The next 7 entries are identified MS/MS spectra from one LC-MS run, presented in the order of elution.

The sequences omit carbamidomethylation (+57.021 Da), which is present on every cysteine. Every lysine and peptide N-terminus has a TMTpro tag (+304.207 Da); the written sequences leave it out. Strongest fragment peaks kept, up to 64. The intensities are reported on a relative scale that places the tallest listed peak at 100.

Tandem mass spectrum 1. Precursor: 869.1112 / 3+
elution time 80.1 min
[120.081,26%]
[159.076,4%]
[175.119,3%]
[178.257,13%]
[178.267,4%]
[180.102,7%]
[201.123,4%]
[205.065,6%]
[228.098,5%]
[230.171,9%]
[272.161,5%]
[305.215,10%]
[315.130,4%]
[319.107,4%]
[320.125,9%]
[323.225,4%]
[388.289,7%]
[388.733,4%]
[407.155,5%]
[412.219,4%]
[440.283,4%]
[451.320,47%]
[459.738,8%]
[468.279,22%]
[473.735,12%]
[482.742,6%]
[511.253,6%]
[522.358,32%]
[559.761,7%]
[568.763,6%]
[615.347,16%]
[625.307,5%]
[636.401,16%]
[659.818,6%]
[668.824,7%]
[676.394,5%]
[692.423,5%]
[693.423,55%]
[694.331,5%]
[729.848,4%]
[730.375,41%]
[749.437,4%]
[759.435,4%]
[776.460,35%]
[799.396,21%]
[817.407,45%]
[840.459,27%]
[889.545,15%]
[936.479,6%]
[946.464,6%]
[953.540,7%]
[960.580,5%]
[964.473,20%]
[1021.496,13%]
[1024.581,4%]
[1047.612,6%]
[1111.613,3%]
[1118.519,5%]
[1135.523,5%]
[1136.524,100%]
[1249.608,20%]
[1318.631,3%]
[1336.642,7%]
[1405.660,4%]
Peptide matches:
- YFDSFGDLSSASAIM[Oxidation]GNAK, secure, 99%
Ion assignments:
[120.081,26%] (Imm-F)
[159.076,4%] (internal-SA)
[175.119,3%] (?)
[178.257,13%] (?)
[178.267,4%] (?)
[180.102,7%] (?)
[201.123,4%] (internal-LS)
[205.065,6%] (internal-M[Oxidation]G)
[228.098,5%] (?)
[230.171,9%] (?)
[272.161,5%] (internal-SAI)
[305.215,10%] (whole tag)
[315.130,4%] (?)
[319.107,4%] (internal-M[Oxidation]GN)
[320.125,9%] (internal-FGD)
[323.225,4%] (?)
[388.289,7%] (?)
[388.733,4%] (?)
[407.155,5%] (internal-DSFG)
[412.219,4%] (y5-17(2+))
[440.283,4%] (a1)
[451.320,47%] (y1)
[459.738,8%] (?)
[468.279,22%] (b1)
[473.735,12%] (?)
[482.742,6%] (?)
[511.253,6%] (?)
[522.358,32%] (y2)
[559.761,7%] (?)
[568.763,6%] (?)
[615.347,16%] (b2)
[625.307,5%] (?)
[636.401,16%] (y3)
[659.818,6%] (?)
[668.824,7%] (?)
[676.394,5%] (y4-17)
[692.423,5%] (?)
[693.423,55%] (y4)
[694.331,5%] (?)
[729.848,4%] (?)
[730.375,41%] (b3)
[749.437,4%] (?)
[759.435,4%] (?)
[776.460,35%] (y5-64)
[799.396,21%] (b4-18)
[817.407,45%] (b4)
[840.459,27%] (y5)
[889.545,15%] (y6-64)
[936.479,6%] (a5)
[946.464,6%] (b5-18)
[953.540,7%] (y6)
[960.580,5%] (y7-64)
[964.473,20%] (b5)
[1021.496,13%] (b6)
[1024.581,4%] (y7)
[1047.612,6%] (y8-64)
[1111.613,3%] (y8)
[1118.519,5%] (b7-18)
[1135.523,5%] (?)
[1136.524,100%] (b7)
[1249.608,20%] (b8)
[1318.631,3%] (b9-18)
[1336.642,7%] (b9)
[1405.660,4%] (b10-18)

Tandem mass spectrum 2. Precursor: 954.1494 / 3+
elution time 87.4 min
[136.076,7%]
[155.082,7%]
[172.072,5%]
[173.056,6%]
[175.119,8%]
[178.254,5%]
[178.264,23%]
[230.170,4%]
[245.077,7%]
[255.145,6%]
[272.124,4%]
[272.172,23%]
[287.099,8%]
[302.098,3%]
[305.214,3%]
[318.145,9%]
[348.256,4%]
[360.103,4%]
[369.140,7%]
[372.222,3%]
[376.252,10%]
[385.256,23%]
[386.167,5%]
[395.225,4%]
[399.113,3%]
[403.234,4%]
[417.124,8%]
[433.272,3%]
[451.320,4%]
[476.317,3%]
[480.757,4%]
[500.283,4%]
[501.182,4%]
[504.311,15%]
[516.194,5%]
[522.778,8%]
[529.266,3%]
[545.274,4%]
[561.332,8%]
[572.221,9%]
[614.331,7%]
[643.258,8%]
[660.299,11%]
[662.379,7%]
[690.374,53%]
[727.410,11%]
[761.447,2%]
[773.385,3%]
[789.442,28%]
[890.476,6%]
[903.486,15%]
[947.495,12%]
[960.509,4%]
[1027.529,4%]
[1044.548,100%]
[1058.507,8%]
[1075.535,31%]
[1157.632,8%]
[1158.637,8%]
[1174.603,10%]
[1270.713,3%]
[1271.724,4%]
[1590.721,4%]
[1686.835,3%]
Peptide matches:
- AGAGEVNGDVGDEDLLPGYLNDIPR, secure, 99%
From protein: Kelch-like protein 41 (Klhl41, A2AUC9)
Ion assignments:
[136.076,7%] (Imm-Y)
[155.082,7%] (internal-PG)
[172.072,5%] (internal-NG)
[173.056,6%] (internal-GD)
[175.119,8%] (y1)
[178.254,5%] (?)
[178.264,23%] (?)
[230.170,4%] (?)
[245.077,7%] (internal-DE)
[255.145,6%] (y2-17)
[272.124,4%] (internal-GDV)
[272.172,23%] (y2)
[287.099,8%] (internal-NGD)
[302.098,3%] (internal-GDE)
[305.214,3%] (whole tag)
[318.145,9%] (internal-PGY)
[348.256,4%] (a1)
[360.103,4%] (internal-DED)
[369.140,7%] (?)
[372.222,3%] (?)
[376.252,10%] (b1)
[385.256,23%] (y3)
[386.167,5%] (internal-VNGD)
[395.225,4%] (?)
[399.113,3%] (?)
[403.234,4%] (?)
[417.124,8%] (internal-GDED)
[433.272,3%] (b2)
[451.320,4%] (?)
[476.317,3%] (a3)
[480.757,4%] (?)
[500.283,4%] (y4)
[501.182,4%] (?)
[504.311,15%] (b3)
[516.194,5%] (?)
[522.778,8%] (y9(2+))
[529.266,3%] (?)
[545.274,4%] (internal-PGYLN)
[561.332,8%] (b4)
[572.221,9%] (?)
[614.331,7%] (y5)
[643.258,8%] (?)
[660.299,11%] (internal-PGYLND)
[662.379,7%] (a5)
[690.374,53%] (b5)
[727.410,11%] (y6)
[761.447,2%] (a6)
[773.385,3%] (?)
[789.442,28%] (b6)
[890.476,6%] (y7)
[903.486,15%] (b7)
[947.495,12%] (y8)
[960.509,4%] (b8)
[1027.529,4%] (y9-17)
[1044.548,100%] (y9)
[1058.507,8%] (b9-17)
[1075.535,31%] (b9)
[1157.632,8%] (y10)
[1158.637,8%] (y10 iso1)
[1174.603,10%] (b10)
[1270.713,3%] (y11)
[1271.724,4%] (y11 iso1)
[1590.721,4%] (b14)
[1686.835,3%] (y15)

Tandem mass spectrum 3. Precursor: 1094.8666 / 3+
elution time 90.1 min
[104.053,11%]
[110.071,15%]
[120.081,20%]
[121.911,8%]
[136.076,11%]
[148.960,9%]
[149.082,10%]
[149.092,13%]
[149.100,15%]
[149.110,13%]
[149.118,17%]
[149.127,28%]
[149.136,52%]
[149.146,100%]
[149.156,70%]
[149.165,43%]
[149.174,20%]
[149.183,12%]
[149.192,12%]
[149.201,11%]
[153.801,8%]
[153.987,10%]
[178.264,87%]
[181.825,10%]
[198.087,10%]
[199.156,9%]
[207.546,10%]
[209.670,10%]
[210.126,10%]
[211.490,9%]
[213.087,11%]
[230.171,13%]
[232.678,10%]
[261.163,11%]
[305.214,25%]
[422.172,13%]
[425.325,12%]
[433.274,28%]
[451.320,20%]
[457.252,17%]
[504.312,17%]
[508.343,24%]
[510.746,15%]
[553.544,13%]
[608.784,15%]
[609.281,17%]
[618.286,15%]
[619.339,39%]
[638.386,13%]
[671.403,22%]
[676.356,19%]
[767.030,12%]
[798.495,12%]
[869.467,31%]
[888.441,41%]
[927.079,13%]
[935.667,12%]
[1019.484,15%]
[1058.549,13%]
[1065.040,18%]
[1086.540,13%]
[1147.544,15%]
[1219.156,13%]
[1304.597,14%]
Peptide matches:
- QADGPDMQSLFTQYFQSM[Oxidation]TDYGK, probable, 90%
From protein: Apolipoprotein A-II (Apoa2, P09813)
Ion assignments:
[104.053,11%] (Imm-M)
[110.071,15%] (?)
[120.081,20%] (Imm-F)
[121.911,8%] (?)
[136.076,11%] (Imm-Y)
[148.960,9%] (?)
[149.082,10%] (?)
[149.092,13%] (?)
[149.100,15%] (?)
[149.110,13%] (?)
[149.118,17%] (?)
[149.127,28%] (?)
[149.136,52%] (?)
[149.146,100%] (?)
[149.156,70%] (?)
[149.165,43%] (?)
[149.174,20%] (?)
[149.183,12%] (?)
[149.192,12%] (?)
[149.201,11%] (?)
[153.801,8%] (?)
[153.987,10%] (?)
[178.264,87%] (?)
[181.825,10%] (?)
[198.087,10%] (?)
[199.156,9%] (?)
[207.546,10%] (?)
[209.670,10%] (?)
[210.126,10%] (?)
[211.490,9%] (?)
[213.087,11%] (?)
[230.171,13%] (?)
[232.678,10%] (?)
[261.163,11%] (?)
[305.214,25%] (whole tag)
[422.172,13%] (?)
[425.325,12%] (?)
[433.274,28%] (b1)
[451.320,20%] (y1)
[457.252,17%] (?)
[504.312,17%] (b2)
[508.343,24%] (y2)
[510.746,15%] (?)
[553.544,13%] (?)
[608.784,15%] (?)
[609.281,17%] (?)
[618.286,15%] (?)
[619.339,39%] (b3)
[638.386,13%] (?)
[671.403,22%] (y3)
[676.356,19%] (b4)
[767.030,12%] (?)
[798.495,12%] (?)
[869.467,31%] (y5-18)
[888.441,41%] (b6)
[927.079,13%] (?)
[935.667,12%] (?)
[1019.484,15%] (b7)
[1058.549,13%] (?)
[1065.040,18%] (?)
[1086.540,13%] (?)
[1147.544,15%] (b8)
[1219.156,13%] (?)
[1304.597,14%] (?)

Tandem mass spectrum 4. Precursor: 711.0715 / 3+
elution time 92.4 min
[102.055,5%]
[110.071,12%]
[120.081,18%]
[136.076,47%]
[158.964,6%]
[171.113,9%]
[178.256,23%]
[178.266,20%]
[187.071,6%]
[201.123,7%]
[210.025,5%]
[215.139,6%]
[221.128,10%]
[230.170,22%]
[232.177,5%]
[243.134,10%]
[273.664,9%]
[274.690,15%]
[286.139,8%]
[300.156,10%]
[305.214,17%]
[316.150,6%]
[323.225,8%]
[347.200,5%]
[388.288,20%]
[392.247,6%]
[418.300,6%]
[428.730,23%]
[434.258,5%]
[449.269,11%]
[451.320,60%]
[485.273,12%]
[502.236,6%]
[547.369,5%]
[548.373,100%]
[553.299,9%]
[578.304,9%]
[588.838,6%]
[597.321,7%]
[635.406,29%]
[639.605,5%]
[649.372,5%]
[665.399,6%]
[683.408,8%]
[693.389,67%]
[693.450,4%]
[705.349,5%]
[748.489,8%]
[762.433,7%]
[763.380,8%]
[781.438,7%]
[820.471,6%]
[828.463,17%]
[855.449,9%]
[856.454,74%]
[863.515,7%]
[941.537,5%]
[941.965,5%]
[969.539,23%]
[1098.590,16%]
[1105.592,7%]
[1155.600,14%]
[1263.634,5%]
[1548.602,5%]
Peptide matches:
- SGPFYLEGLDLSPK, secure, 99%
From protein: Atrial natriuretic peptide receptor 2 (Npr2, Q6VVW5)
Ion assignments:
[102.055,5%] (Imm-E)
[110.071,12%] (?)
[120.081,18%] (Imm-F)
[136.076,47%] (Imm-Y)
[158.964,6%] (?)
[171.113,9%] (internal-GL)
[178.256,23%] (?)
[178.266,20%] (?)
[187.071,6%] (internal-EG)
[201.123,7%] (internal-LS)
[210.025,5%] (?)
[215.139,6%] (internal-LE-28)
[221.128,10%] (?)
[230.170,22%] (?)
[232.177,5%] (?)
[243.134,10%] (internal-LE)
[273.664,9%] (?)
[274.690,15%] (y2(2+))
[286.139,8%] (internal-GLD)
[300.156,10%] (internal-LEG)
[305.214,17%] (whole tag)
[316.150,6%] (internal-DLS)
[323.225,8%] (?)
[347.200,5%] (?)
[388.288,20%] (?)
[392.247,6%] (b1)
[418.300,6%] (?)
[428.730,23%] (?)
[434.258,5%] (?)
[449.269,11%] (b2)
[451.320,60%] (y1)
[485.273,12%] (?)
[502.236,6%] (?)
[547.369,5%] (?)
[548.373,100%] (y2)
[553.299,9%] (?)
[578.304,9%] (?)
[588.838,6%] (?)
[597.321,7%] (?)
[635.406,29%] (y3)
[639.605,5%] (?)
[649.372,5%] (?)
[665.399,6%] (a4)
[683.408,8%] (?)
[693.389,67%] (b4)
[693.450,4%] (?)
[705.349,5%] (?)
[748.489,8%] (y4)
[762.433,7%] (?)
[763.380,8%] (?)
[781.438,7%] (?)
[820.471,6%] (?)
[828.463,17%] (a5)
[855.449,9%] (?)
[856.454,74%] (b5)
[863.515,7%] (y5)
[941.537,5%] (a6)
[941.965,5%] (?)
[969.539,23%] (b6)
[1098.590,16%] (?)
[1105.592,7%] (?)
[1155.600,14%] (b8)
[1263.634,5%] (?)
[1548.602,5%] (?)

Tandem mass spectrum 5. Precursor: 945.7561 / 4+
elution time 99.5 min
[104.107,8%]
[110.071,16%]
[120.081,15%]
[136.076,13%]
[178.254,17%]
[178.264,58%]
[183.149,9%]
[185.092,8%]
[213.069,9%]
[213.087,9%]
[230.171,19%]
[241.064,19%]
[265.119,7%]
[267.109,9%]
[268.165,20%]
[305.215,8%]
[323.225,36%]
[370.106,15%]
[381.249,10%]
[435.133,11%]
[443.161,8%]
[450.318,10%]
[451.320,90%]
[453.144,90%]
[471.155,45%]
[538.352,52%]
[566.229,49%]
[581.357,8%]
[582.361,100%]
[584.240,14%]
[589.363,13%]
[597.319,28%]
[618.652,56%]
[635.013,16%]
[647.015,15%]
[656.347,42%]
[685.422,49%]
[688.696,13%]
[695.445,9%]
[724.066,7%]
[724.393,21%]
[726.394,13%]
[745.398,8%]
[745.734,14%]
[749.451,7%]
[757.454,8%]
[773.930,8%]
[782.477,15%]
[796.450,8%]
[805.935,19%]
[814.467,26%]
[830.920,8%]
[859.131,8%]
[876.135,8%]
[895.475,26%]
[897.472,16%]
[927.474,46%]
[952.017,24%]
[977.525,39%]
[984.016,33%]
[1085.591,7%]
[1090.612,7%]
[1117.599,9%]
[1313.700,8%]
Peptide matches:
- M[Oxidation]HAAYIRPGGVHQDLPLGLLDDIYEFSK, probable, 90%
From protein: NADH dehydrogenase [ubiquinone] iron-sulfur protein 2, mitochondrial (Ndufs2, Q91WD5)
Ion assignments:
[104.107,8%] (?)
[110.071,16%] (Imm-H)
[120.081,15%] (Imm-F)
[136.076,13%] (Imm-Y)
[178.254,17%] (?)
[178.264,58%] (?)
[183.149,9%] (?)
[185.092,8%] (?)
[213.069,9%] (?)
[213.087,9%] (?)
[230.171,19%] (?)
[241.064,19%] (?)
[265.119,7%] (?)
[267.109,9%] (?)
[268.165,20%] (internal-PLG)
[305.215,8%] (whole tag)
[323.225,36%] (?)
[370.106,15%] (?)
[381.249,10%] (internal-LPLG)
[435.133,11%] (?)
[443.161,8%] (?)
[450.318,10%] (?)
[451.320,90%] (y1)
[453.144,90%] (?)
[471.155,45%] (?)
[538.352,52%] (y2)
[566.229,49%] (?)
[581.357,8%] (?)
[582.361,100%] (?)
[584.240,14%] (?)
[589.363,13%] (?)
[597.319,28%] (?)
[618.652,56%] (b14(3+))
[635.013,16%] (?)
[647.015,15%] (?)
[656.347,42%] (b15(3+))
[685.422,49%] (y3)
[688.696,13%] (b16(3+))
[695.445,9%] (?)
[724.066,7%] (?)
[724.393,21%] (?)
[726.394,13%] (b17(3+))
[745.398,8%] (b18(3+))
[745.734,14%] (b18(3+) iso1)
[749.451,7%] (?)
[757.454,8%] (?)
[773.930,8%] (y10(2+))
[782.477,15%] (?)
[796.450,8%] (y4-18)
[805.935,19%] (b12(2+))
[814.467,26%] (y4)
[830.920,8%] (?)
[859.131,8%] (b21(3+))
[876.135,8%] (?)
[895.475,26%] (?)
[897.472,16%] (b22(3+))
[927.474,46%] (b14(2+))
[952.017,24%] (?)
[977.525,39%] (y5)
[984.016,33%] (b15(2+))
[1085.591,7%] (y16(2+))
[1090.612,7%] (y6)
[1117.599,9%] (b18(2+))
[1313.700,8%] (?)

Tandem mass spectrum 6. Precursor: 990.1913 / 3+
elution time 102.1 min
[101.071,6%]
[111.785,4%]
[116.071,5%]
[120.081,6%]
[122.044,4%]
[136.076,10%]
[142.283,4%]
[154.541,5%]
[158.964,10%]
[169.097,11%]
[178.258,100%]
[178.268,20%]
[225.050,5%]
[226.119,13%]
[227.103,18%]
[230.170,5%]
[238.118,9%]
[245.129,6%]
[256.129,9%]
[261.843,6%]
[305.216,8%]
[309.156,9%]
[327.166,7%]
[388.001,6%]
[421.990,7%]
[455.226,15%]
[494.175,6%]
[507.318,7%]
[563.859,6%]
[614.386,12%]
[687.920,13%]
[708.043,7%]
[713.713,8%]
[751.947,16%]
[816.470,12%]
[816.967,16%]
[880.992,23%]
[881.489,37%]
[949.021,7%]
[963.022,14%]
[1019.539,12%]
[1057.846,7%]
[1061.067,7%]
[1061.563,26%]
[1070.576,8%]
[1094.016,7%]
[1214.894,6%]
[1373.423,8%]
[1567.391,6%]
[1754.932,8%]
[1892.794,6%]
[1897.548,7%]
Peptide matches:
- FKELTFQEEYNTLFPASAQP, probable, 90%
From protein: Isoform 1B of Synaptogyrin-1 (Syngr1, O55100-2)
Ion assignments:
[101.071,6%] (Imm-Q)
[111.785,4%] (?)
[116.071,5%] (y1)
[120.081,6%] (Imm-F)
[122.044,4%] (?)
[136.076,10%] (Imm-Y)
[142.283,4%] (?)
[154.541,5%] (?)
[158.964,10%] (?)
[169.097,11%] (?)
[178.258,100%] (?)
[178.268,20%] (?)
[225.050,5%] (?)
[226.119,13%] (y2-18)
[227.103,18%] (y2-17)
[230.170,5%] (?)
[238.118,9%] (internal-PAS-18)
[245.129,6%] (?)
[256.129,9%] (internal-PAS)
[261.843,6%] (?)
[305.216,8%] (whole tag)
[309.156,9%] (?)
[327.166,7%] (internal-PASA)
[388.001,6%] (?)
[421.990,7%] (?)
[455.226,15%] (y5-18)
[494.175,6%] (?)
[507.318,7%] (b3(2+))
[563.859,6%] (b4(2+))
[614.386,12%] (b5(2+))
[687.920,13%] (b6(2+))
[708.043,7%] (?)
[713.713,8%] (?)
[751.947,16%] (b7(2+))
[816.470,12%] (b8(2+))
[816.967,16%] (b8(2+) iso1)
[880.992,23%] (b9(2+))
[881.489,37%] (b9(2+) iso1)
[949.021,7%] (?)
[963.022,14%] (?)
[1019.539,12%] (b11(2+))
[1057.846,7%] (?)
[1061.067,7%] (b12-18(2+))
[1061.563,26%] (b12-17(2+))
[1070.576,8%] (?)
[1094.016,7%] (?)
[1214.894,6%] (?)
[1373.423,8%] (?)
[1567.391,6%] (?)
[1754.932,8%] (?)
[1892.794,6%] (?)
[1897.548,7%] (?)

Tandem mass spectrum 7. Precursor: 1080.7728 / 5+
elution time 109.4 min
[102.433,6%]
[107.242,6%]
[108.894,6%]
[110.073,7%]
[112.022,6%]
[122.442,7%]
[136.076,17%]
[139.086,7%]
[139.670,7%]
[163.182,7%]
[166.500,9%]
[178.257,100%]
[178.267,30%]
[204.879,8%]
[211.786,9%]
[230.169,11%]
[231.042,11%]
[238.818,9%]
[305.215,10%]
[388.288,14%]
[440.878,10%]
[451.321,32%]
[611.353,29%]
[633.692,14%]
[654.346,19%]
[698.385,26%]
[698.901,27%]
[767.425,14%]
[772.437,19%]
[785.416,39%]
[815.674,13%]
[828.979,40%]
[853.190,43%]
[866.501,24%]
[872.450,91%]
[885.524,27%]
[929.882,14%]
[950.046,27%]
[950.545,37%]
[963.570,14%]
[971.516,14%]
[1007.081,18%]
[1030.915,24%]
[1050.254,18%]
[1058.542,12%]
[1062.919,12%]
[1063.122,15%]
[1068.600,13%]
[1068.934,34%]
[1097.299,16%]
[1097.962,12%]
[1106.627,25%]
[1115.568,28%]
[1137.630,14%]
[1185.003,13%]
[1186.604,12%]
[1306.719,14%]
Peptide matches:
- LSSNKEEFILEILKTETSDGGLYACTVTNSAGSVSSSCK, secure, 99%
From protein: Titin (Ttn, A2ASS6)
Ion assignments:
[102.433,6%] (?)
[107.242,6%] (?)
[108.894,6%] (?)
[110.073,7%] (?)
[112.022,6%] (?)
[122.442,7%] (?)
[136.076,17%] (Imm-Y)
[139.086,7%] (?)
[139.670,7%] (?)
[163.182,7%] (?)
[166.500,9%] (?)
[178.257,100%] (?)
[178.267,30%] (?)
[204.879,8%] (?)
[211.786,9%] (?)
[230.169,11%] (?)
[231.042,11%] (?)
[238.818,9%] (?)
[305.215,10%] (whole tag)
[388.288,14%] (?)
[440.878,10%] (?)
[451.321,32%] (y1)
[611.353,29%] (y2)
[633.692,14%] (?)
[654.346,19%] (?)
[698.385,26%] (y3)
[698.901,27%] (b7(2+))
[767.425,14%] (?)
[772.437,19%] (b8(2+))
[785.416,39%] (y4)
[815.674,13%] (?)
[828.979,40%] (b9(2+))
[853.190,43%] (b14(3+))
[866.501,24%] (?)
[872.450,91%] (y5)
[885.524,27%] (b10(2+))
[929.882,14%] (b16(3+))
[950.046,27%] (b11(2+))
[950.545,37%] (b11(2+) iso1)
[963.570,14%] (b17(3+))
[971.516,14%] (y6)
[1007.081,18%] (?)
[1030.915,24%] (b19(3+))
[1050.254,18%] (?)
[1058.542,12%] (y7)
[1062.919,12%] (?)
[1063.122,15%] (b13(2+))
[1068.600,13%] (?)
[1068.934,34%] (b21(3+))
[1097.299,16%] (?)
[1097.962,12%] (?)
[1106.627,25%] (b22(3+))
[1115.568,28%] (y8)
[1137.630,14%] (?)
[1185.003,13%] (?)
[1186.604,12%] (y9)
[1306.719,14%] (?)

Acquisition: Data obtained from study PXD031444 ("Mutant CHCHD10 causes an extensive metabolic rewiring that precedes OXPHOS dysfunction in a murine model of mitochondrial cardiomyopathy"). Sample origin: Mus musculus. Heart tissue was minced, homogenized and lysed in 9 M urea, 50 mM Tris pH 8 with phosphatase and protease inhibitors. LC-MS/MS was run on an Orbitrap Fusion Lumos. Recorded for this sample: material: heart. enzyme=trypsin. Peptides were fragmented with HCD and the spectra were recorded on Orbitrap Fusion Lumos.